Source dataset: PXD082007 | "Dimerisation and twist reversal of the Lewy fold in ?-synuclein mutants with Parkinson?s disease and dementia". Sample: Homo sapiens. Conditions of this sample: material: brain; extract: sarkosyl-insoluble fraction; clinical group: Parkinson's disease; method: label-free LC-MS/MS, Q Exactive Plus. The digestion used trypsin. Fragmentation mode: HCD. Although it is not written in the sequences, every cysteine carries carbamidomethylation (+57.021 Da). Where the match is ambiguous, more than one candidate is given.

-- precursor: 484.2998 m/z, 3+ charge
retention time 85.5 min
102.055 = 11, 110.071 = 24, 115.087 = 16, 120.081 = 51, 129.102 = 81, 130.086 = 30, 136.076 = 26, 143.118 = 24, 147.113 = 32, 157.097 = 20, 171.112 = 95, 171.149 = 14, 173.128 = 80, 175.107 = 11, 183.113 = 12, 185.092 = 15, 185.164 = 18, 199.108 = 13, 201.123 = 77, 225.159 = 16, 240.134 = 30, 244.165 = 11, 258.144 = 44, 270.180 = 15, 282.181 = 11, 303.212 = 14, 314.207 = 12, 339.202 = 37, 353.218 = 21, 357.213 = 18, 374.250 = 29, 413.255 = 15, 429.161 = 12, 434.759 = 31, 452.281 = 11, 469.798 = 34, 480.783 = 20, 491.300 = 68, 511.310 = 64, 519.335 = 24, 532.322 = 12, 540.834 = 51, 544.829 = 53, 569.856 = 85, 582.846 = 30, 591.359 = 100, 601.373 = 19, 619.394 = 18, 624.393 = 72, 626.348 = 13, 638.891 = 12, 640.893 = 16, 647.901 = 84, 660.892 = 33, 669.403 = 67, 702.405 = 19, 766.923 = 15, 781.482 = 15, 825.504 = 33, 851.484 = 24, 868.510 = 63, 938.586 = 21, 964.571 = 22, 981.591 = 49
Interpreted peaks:
110.071,imm. H
129.102,y(1)-H2O
130.086,y(1)-NH3
143.118,a(2)
147.113,y(1)
157.097,internal-GV
171.112,b(2)
173.128,internal-VT-CO
183.113,internal-VT-H2O
201.123,internal-VT
240.134,internal-GVT-H2O
258.144,internal-GVT
270.180,b(3)
303.212,y(2)
314.207,internal-TVL
353.218,b(4)-H2O
357.213,internal-GVTV
374.250,y(3)
434.759,y(7)(2+)
452.281,b(5)-H2O
491.300,y(8)(2+)
511.310,y(4)
532.322,y(9)-NH3(2+)
540.834,y(9)(2+)
582.846,y(10)-NH3(2+)
591.359,y(10)(2+)
624.393,y(5)
640.893,y(11)(2+)
660.892,y(12)-NH3(2+)
669.403,y(12)(2+)
781.482,y(6)
851.484,y(7)-NH3
868.510,y(7)
964.571,y(8)-NH3
981.591,y(8)
Ranking: {"IGVTVLSR[Deamidated]IHARK": "90%"}
Elemental formula: C64H115N21O17
Calculated mass: 1449.8780 Da
Intensity explained: 66%
Bond coverage: 12 of 12
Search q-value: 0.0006